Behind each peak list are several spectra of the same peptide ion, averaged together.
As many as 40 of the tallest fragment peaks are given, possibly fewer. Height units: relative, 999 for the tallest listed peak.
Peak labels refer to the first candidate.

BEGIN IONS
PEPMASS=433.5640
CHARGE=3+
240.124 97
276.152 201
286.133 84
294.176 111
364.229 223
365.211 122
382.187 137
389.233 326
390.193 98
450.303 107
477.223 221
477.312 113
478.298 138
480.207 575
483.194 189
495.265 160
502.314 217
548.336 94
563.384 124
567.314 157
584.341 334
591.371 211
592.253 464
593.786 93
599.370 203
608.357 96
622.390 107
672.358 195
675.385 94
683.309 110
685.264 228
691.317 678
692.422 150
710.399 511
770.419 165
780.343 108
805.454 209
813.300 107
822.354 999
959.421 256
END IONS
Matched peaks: [(276.152, "y2+"), (390.193, "y3+"), (477.223, "y4+"), (592.253, "y5+"), (691.317, "y6+"), (822.354, "y7+"), (959.421, "y8+"), (480.207, "y8++"), (477.312, "b4+"), (608.357, "b5+"), (364.229, "int(LLH)"), (382.187, "int(LHM)"), (483.194, "int(HMVD)"), (495.265, "int(LLHM)")]
Peptide call: ILLHMVDSNEK
ID confidence: 99%
Alternatives: none found
Modified residues: none
Molecular formula: C56H95N15O18S
Calculated mass: 1297.6700 Da
Share of listed intensity explained: 50%
Cleavages seen: 7 of 10
Order not shown by the fragments: E10-K11

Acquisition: In terms of species, the sample is from Zea mays. Peptides were fragmented with CID.